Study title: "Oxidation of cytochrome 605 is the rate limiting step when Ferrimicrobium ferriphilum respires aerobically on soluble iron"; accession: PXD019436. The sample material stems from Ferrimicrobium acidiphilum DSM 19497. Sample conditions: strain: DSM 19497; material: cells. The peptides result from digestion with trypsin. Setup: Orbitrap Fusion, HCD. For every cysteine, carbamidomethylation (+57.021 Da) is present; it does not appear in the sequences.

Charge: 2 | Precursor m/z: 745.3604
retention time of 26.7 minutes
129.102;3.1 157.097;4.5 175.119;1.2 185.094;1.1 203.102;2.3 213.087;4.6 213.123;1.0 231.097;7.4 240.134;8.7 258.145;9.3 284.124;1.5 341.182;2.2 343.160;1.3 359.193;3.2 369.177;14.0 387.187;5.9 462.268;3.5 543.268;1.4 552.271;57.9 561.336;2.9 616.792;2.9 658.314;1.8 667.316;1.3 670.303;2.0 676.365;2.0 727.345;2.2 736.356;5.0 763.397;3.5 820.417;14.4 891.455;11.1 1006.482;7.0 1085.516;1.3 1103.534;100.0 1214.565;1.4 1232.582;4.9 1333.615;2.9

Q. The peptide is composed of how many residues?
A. 15 residues long.

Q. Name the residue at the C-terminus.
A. Arginine, i.e. R.

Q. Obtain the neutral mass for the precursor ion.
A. Computed: 1488.706 Da. Method: (m/z − 1.00728) × 2.

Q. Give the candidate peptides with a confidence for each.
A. GVTEPDAGSDVSSLR 99%

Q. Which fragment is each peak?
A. a2 129.102; b2 157.097; y1 175.119; internal PD-CO 185.094; internal TE-CO 203.102; internal PD 213.087; internal TE 231.097; b3-H2O 240.134; b3 258.145; internal PDA 284.124; a4 359.193; b4-H2O 369.177; b4 387.187; y4 462.268; y11-H2O^2+ 543.268; y11^2+ 552.271; y5 561.336; y12^2+ 616.792; y13-H2O^2+ 658.314; y13^2+ 667.316; b7 670.303; y6 676.365; precursor-H2O^2+ 736.356; y7 763.397; y8 820.417; y9 891.455; y10 1006.482; y11-H2O 1085.516; y11 1103.534; y12-H2O 1214.565; y12 1232.582; y13 1333.615

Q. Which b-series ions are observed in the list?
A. b2, b3, b4 and b7.

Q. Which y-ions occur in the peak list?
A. y1, y4, y5, y6, y7, y8, y9, y10, y11, y12 and y13.

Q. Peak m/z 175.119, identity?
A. Assignment for m/z 175.119: y1, i.e. the last residue (R), charge 1+.

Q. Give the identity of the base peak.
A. The identity of the m/z 1103.534 peak is y11: the last 11 residues (PDAGSDVSSLR), charge 1+.